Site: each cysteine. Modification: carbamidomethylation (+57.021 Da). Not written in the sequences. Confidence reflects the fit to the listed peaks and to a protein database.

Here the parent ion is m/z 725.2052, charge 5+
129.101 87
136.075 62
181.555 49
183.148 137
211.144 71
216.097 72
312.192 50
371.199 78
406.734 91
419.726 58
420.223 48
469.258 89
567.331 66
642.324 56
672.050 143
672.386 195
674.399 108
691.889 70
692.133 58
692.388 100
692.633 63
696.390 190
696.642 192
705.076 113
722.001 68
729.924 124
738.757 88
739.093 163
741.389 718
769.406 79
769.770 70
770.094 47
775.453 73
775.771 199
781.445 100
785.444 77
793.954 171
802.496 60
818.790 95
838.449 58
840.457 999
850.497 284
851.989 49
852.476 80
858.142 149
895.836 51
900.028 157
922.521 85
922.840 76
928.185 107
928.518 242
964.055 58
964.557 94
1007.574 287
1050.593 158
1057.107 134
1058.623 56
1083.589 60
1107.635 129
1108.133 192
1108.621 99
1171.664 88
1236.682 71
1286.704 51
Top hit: VALRGEDVPLTEQTVSQVLQSAKEQIKWSLLR
ID confidence: probable, 90%
Competing matches: none close
Calculated mass: 3620.9890 Da
Source protein: Coatomer subunit zeta-1 (COPZ1, P61923)
Observed mass: 3620.990 Da
Stretches of unproven order: V1-D7, T11-E12, S21-I26, W28-R32
Peak assignments:
| m/z | ion |
|---|---|
| 674.399 | y5 |
| 802.496 | y6 |
| 729.924 | y12²⁺ |
| 793.954 | y13²⁺ |
| 850.497 | y14²⁺ |
| 567.331 | y14³⁺ |
| 900.028 | y15²⁺ |
| 964.055 | y16²⁺ |
| 1007.574 | y17²⁺ |
| 672.050 | y17³⁺ |
| 1057.107 | y18²⁺ |
| 705.076 | y18³⁺ |
| 1107.635 | y19²⁺ |
| 738.757 | y19³⁺ |
| 1171.664 | y20²⁺ |
| 781.445 | y20³⁺ |
| 1286.704 | y22²⁺ |
| 858.142 | y22³⁺ |
| 895.836 | y23³⁺ |
| 928.185 | y24³⁺ |
| 741.389 | b7 |
| 371.199 | b7²⁺ |
| 840.457 | b8 |
| 469.258 | b9²⁺ |
| 1050.593 | b10 |
| 785.444 | y13-NH3²⁺ |
| 183.148 | int. PL-CO |
| 211.144 | int. PL |
| 216.097 | int. SQ |
| 312.192 | int. PLT |
| 672.386 | y17³⁺ iso1 |
| 739.093 | y19³⁺ iso1 |
| 928.518 | y24³⁺ iso1 |
| 964.557 | y16²⁺ iso1 |
| 1108.133 | y19²⁺ iso1 |

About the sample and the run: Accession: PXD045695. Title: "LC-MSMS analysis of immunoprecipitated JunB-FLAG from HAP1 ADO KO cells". The sample derives from Homo sapiens. Sample conditions: strain: HAP1; material: cells; genotype: ADO knockout, transfected with JUNB-FLAG plasmid; health: chronic myelogenous leukemia derived cell line; treatment: non-targeting control siRNA; dose: 25 nM siRNA; medium: IMDM; extract: JUNB-FLAG immunoprecipitation (Flag-Trap), Arg-C digest. These are HCD spectra acquired on Orbitrap Eclipse.